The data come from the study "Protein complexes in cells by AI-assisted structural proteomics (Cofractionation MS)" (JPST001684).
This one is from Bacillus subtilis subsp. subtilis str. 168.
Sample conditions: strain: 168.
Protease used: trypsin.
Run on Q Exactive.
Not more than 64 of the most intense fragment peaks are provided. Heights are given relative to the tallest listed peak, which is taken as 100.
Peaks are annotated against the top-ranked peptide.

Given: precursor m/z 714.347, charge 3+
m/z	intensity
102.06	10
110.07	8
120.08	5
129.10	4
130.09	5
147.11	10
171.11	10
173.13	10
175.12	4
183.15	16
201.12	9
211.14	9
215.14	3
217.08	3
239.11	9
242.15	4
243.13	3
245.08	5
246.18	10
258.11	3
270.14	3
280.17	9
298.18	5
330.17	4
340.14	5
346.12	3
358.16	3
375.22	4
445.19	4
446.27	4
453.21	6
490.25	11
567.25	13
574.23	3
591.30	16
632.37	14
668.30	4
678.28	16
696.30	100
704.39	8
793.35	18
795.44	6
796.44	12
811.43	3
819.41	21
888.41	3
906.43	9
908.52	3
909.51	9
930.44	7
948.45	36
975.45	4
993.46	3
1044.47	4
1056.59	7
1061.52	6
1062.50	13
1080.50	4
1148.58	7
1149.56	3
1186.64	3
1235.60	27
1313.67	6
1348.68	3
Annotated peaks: 147.11 [y1]; 246.18 [y2]; 375.22 [y3]; 490.25 [y4]; 591.30 [y5]; 704.39 [y6]; 819.41 [y7]; 948.45 [y8]; 1061.52 [y9]; 1148.58 [y10]; 1235.60 [y11]; 1348.68 [y12]; 239.11 [b2]; 453.21 [b4]; 567.25 [b5]; 696.30 [b6]; 793.35 [b7]; 906.43 [b8]; 993.46 [b9]; 1080.50 [b10]; 129.10 [y1-H2O]; 130.09 [y1-NH3]; 930.44 [y8-H2O]; 678.28 [b6-H2O]; 340.14 [b6-NH3 2+]; 888.41 [b8-H2O]; 975.45 [b9-H2O]; 1062.50 [b10-H2O]; 668.30 [a6]; 173.13 [internal-TV-CO]; 183.15 [internal-PL-CO]; 201.12 [internal-TV]; 211.14 [internal-PL]; 215.14 [internal-LT]; 217.08 [internal-TD]; 243.13 [internal-LE]; 245.08 [internal-ED]; 280.17 [internal-PLS-H2O]; 298.18 [internal-PLS]; 330.17 [internal-SLE]; 346.12 [internal-TDE]; 358.16 [internal-LED]; 445.19 [internal-SLED]; 102.06 [immonium E]; 110.07 [immonium H]
Candidate sequences:
1. HTVDNEPLSSLEDLTDEVK 0.99
Modifications: none | Theoretical neutral mass: 2140.0172 Da | Share of listed intensity explained: 82% | Cleavages seen: 16 of 18 | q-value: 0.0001 | Protein: Iron-sulfur cluster assembly protein SufD (sufD, O32165) | Residues: 62-80 | Species: Bacillus subtilis